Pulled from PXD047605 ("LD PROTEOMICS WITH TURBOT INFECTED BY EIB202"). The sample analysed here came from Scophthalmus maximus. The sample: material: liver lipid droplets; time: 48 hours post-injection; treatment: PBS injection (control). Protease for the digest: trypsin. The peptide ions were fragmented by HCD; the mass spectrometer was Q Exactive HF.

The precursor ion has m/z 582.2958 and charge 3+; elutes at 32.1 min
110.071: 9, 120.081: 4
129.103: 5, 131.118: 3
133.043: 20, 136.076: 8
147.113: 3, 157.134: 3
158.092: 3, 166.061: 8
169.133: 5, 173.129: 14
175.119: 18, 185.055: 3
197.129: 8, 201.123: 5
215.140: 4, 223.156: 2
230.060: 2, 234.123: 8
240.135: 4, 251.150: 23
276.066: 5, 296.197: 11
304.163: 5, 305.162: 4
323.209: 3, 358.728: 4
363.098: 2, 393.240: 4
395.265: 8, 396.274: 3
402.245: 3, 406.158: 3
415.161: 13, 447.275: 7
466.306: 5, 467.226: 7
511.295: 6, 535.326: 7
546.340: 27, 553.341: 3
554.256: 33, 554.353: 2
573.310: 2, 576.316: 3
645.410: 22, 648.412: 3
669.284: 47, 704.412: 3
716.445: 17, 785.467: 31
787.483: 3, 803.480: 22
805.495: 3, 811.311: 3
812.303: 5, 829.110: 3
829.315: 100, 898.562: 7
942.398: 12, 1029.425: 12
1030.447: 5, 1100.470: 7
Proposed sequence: IHPVVVASIC[Carbamidomethyl]DSYER
Confidence in the match: high
Theoretical neutral mass: 1743.8614 Da | Precursor mass error: +2.4 ppm | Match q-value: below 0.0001 | From protein: Eukaryotic translation initiation factor 3 subunit F (EIF3F, A0A2U9BHX0) | Position in protein: 10-24 | Protein's organism: Scophthalmus maximus | Precursor neutral mass: 1743.866 Da | Residues whose order the peaks leave open: I1-H2, P3-V4
Ion assignments:
- H immonium, 110.07
- C(cam) immonium, 133.04
- Y immonium, 136.08
- y1-NH3+, 158.09
- internal PV-CO, 169.13
- internal SI-CO, 173.13
- y1+, 175.12
- internal PV, 197.13
- internal SI, 201.12
- a2+, 223.16
- b2+, 251.15
- internal C[Carbamidomethyl]D, 276.07
- internal PVV, 296.20
- y2+, 304.16
- b6++, 323.21
- b7++, 358.73
- internal C[Carbamidomethyl]DS, 363.10
- b8-H2O++, 393.24
- internal PVVV, 395.27
- b8++, 402.25
- y6-H2O++, 406.16
- y6++, 415.16
- b4+, 447.28
- internal PVVVA, 466.31
- y3+, 467.23
- b5+, 546.34
- y4+, 554.26
- b6+, 645.41
- y5+, 669.28
- b7+, 716.45
- b8-H2O+, 785.47
- b8+, 803.48
- y6-H2O+, 811.31
- y6+, 829.32
- b9-H2O+, 898.56
- y7+, 942.40
- y8+, 1029.43
- y9+, 1100.47